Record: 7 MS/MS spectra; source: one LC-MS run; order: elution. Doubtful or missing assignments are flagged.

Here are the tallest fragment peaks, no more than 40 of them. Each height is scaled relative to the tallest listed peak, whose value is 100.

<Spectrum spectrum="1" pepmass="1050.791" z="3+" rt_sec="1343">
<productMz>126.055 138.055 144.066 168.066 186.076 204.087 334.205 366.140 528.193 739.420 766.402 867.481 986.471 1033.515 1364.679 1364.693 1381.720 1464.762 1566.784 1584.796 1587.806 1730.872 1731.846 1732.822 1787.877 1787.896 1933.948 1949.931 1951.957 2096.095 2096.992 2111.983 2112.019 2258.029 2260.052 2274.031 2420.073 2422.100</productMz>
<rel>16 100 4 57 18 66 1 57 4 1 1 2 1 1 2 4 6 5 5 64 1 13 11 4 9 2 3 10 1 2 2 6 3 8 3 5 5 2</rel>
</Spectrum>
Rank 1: unknown

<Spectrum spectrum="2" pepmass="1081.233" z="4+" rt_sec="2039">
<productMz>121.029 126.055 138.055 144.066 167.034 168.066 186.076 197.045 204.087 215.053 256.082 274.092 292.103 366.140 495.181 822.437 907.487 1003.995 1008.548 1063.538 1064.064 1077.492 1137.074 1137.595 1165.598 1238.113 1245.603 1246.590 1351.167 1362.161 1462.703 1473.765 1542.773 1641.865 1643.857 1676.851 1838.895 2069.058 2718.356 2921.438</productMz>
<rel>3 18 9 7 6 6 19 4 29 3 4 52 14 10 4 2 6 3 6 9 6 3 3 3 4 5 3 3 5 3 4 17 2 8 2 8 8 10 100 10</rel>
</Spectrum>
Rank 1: unknown

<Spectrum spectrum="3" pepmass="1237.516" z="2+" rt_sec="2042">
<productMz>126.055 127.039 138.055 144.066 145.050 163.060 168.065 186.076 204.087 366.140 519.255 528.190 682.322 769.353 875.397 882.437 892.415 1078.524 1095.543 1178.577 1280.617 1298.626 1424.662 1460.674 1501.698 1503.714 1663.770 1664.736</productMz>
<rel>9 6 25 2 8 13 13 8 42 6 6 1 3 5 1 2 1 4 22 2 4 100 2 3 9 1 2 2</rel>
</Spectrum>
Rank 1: VN(HexNAc2Hex6)ISYWEGK, high
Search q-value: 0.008
Species: Homo sapiens
Order taken from the database: V1-N2, W6-E7, G8-K9
Peak identities: 519.255 is y4+; 682.322 is y5+; 769.353 is y6+; 882.437 is y7+; 892.415 is b7+; 875.397 is b7-NH3+; 138.055 is ox HexNAc fragment; 144.066 is ox HexNAc fragment; 168.065 is ox HexNAc-2H2O; 186.076 is ox HexNAc-H2O; 204.087 is ox HexNAc; 366.140 is ox HexHexNAc; 528.190 is ox Hex2HexNAc; 1095.543 is Y0+; 1298.626 is Y1+; 1501.698 is Y2+; 1663.770 is Y3+

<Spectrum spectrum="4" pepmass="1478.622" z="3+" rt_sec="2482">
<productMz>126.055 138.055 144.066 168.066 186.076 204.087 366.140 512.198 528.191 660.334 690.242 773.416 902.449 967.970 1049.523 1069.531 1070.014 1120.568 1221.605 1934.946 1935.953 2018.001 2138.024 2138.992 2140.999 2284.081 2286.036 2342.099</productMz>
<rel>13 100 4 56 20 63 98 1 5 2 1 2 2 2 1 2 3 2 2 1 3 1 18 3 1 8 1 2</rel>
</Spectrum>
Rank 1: TLAGEN(HexNAc6Hex7Fuc1)QTAFEIEELNR, high
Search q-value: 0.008
Species: Homo sapiens
Order taken from the database: T1-Q7, E13-R17
Peak identities: 660.334 is y5+; 773.416 is y6+; 902.449 is y7+; 1049.523 is y8+; 1120.568 is y9+; 1221.605 is y10+; 138.055 is ox HexNAc fragment; 144.066 is ox HexNAc fragment; 168.066 is ox HexNAc-2H2O; 186.076 is ox HexNAc-H2O; 204.087 is ox HexNAc; 366.140 is ox HexHexNAc; 512.198 is ox HexHexNAcFuc; 528.191 is ox Hex2HexNAc; 967.970 is Y0++; 1069.531 is Y1++; 1934.946 is Y0+; 2138.024 is Y1+; 2284.081 is Y1+Fuc+; 1935.953 is Y0+ M+1

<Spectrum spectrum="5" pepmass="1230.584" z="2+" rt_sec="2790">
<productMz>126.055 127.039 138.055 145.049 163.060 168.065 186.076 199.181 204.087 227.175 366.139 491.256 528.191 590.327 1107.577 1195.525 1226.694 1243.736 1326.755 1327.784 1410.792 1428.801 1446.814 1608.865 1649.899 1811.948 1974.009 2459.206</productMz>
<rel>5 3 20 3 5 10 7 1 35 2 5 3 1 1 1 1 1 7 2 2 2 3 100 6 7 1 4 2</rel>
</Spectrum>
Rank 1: LLLSIN(HexNAc2Hex5)VTNTR, high
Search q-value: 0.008
Species: Homo sapiens
Order taken from the database: L3-N6, T8-R11
Peak identities: 491.256 is y4+; 590.327 is y5+; 227.175 is b2+; 199.181 is a2+; 138.055 is ox HexNAc fragment; 168.065 is ox HexNAc-2H2O; 186.076 is ox HexNAc-H2O; 204.087 is ox HexNAc; 366.139 is ox HexHexNAc; 528.191 is ox Hex2HexNAc; 1243.736 is Y0+; 1446.814 is Y1+; 1649.899 is Y2+; 1811.948 is Y3+; 1974.009 is Y4+

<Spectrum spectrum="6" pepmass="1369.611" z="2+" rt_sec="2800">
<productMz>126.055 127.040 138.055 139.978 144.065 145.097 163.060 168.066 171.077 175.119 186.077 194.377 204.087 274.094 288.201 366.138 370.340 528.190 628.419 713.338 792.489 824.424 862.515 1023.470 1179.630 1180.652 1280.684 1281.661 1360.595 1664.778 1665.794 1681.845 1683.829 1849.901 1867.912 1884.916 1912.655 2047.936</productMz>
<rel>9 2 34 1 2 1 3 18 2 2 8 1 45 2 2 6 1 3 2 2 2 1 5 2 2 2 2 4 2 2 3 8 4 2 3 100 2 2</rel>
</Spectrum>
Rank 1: TAN(HexNAc2Hex4)DTSTEAYNLLLR at M+2, high
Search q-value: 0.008
Species: Homo sapiens
Order taken from the database: T1-D4, S6-E8, A9-Y10, N11-L13
Peak identities: 175.119 is y1+; 288.201 is y2+; 628.419 is y5+; 862.515 is y7+; 1179.630 is y10+; 1280.684 is y11+; 145.097 is a2+; 138.055 is ox HexNAc fragment; 144.065 is ox HexNAc fragment; 168.066 is ox HexNAc-2H2O; 186.077 is ox HexNAc-H2O; 204.087 is ox HexNAc; 366.138 is ox HexHexNAc; 528.190 is ox Hex2HexNAc; 1681.845 is Y0+; 1884.916 is Y1+

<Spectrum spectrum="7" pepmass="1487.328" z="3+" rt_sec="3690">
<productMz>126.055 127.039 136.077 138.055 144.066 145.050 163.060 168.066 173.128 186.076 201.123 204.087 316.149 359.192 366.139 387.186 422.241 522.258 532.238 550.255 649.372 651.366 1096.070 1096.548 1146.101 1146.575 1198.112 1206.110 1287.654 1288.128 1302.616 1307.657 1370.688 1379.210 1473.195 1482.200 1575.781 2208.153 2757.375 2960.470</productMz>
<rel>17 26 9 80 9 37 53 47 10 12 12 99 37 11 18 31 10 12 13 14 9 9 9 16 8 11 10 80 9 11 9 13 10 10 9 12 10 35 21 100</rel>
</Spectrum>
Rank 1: SLDAYPILNQAQALEN(HexNAc2Hex8)HTEVQFQK, high
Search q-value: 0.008
Species: Homo sapiens
Order taken from the database: S1-L2, P6-E19, V20-Q21, F22-K24
Peak identities: 422.241 is y3+; 649.372 is y5+; 2208.153 is y19+; 201.123 is b2+; 316.149 is b3+; 387.186 is b4+; 550.255 is b5+; 1096.070 is y19-NH3++; 532.238 is b5-H2O+; 173.128 is a2+; 359.192 is a4+; 522.258 is a5+; 138.055 is ox HexNAc fragment; 144.066 is ox HexNAc fragment; 168.066 is ox HexNAc-2H2O; 186.076 is ox HexNAc-H2O; 204.087 is ox HexNAc; 366.139 is ox HexHexNAc; 1379.210 is Y0++; 2757.375 is Y0+; 2960.470 is Y1+; 136.077 is Imm-Y

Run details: In terms of species, the sample is from Homo sapiens. FFPE kidney sections; glomeruli laser-microdissected, heat-extracted in Tris/zwittergent, reduced (TCEP), alkylated, trypsin/LysC digested; nanoLC C18 80-min gradient, DDA on Orbitrap Exploris 480 or Q Exactive HF. Experimental condition: material: laser-microdissected glomeruli (FFPE kidney biopsy). Proteins were subjected to digestion with trypsin.